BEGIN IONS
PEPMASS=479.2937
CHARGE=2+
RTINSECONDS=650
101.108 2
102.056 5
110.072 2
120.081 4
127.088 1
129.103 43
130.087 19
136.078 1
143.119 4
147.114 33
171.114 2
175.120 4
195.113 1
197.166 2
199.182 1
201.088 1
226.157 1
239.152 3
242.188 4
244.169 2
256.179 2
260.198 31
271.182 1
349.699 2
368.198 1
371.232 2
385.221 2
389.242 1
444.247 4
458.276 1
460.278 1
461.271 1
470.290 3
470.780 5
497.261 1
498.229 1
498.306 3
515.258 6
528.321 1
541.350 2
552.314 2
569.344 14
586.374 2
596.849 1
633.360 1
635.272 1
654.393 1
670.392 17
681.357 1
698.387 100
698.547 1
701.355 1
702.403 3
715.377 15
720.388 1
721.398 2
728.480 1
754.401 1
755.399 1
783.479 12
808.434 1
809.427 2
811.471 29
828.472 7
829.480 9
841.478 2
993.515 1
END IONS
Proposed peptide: VREIAELK
Probability: 0.99
Modifications: none
Precursor error: +7.7 ppm
Bond coverage: 6 of 7
From protein: Large ribosomal subunit protein uL11 (rplK, A0A8S0W6S9)
Taxon: Acididesulfobacillus acetoxydans
Neutral mass: 956.573 Da
Residues whose order the peaks leave open: V1-R2
Marked peaks: Imm-K 101.108 | Imm-E 102.056 | y1-H2O+ 129.103 | y1-NH3+ 130.087 | y1+ 147.114 | int. AE 201.088 | b2-NH3+ 239.152 | y2-H2O+ 242.188 | b2+ 256.179 | y2+ 260.198 | b6++ 349.699 | b3-NH3+ 368.198 | y3-H2O+ 371.232 | b3+ 385.221 | y3+ 389.242 | y4+ 460.278 | precursor-H2O++ 470.290 | precursor-NH3++ 470.780 | b4+ 498.306 | a5+ 541.350 | b5-NH3+ 552.314 | b5+ 569.344 | a6+ 670.392 | b6-NH3+ 681.357 | b6+ 698.387 | y6+ 702.403 | a7+ 783.479 | b7+ 811.471 | y7-NH3+ 841.478

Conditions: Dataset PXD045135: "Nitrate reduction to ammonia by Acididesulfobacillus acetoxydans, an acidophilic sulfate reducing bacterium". The biological material was derived from Acididesulfobacillus acetoxydans. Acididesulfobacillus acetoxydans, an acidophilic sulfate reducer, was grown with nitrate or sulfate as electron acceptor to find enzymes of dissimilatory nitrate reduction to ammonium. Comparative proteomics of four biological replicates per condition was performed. The sample: strain: DSM 29876; material: cells; medium: anoxic basal medium with glycerol and yeast extract; time: mid-exponential phase; treatment: sulfate as electron acceptor (20 mM sulfate). Digested with trypsin. These are HCD spectra acquired on Orbitrap Exploris 480.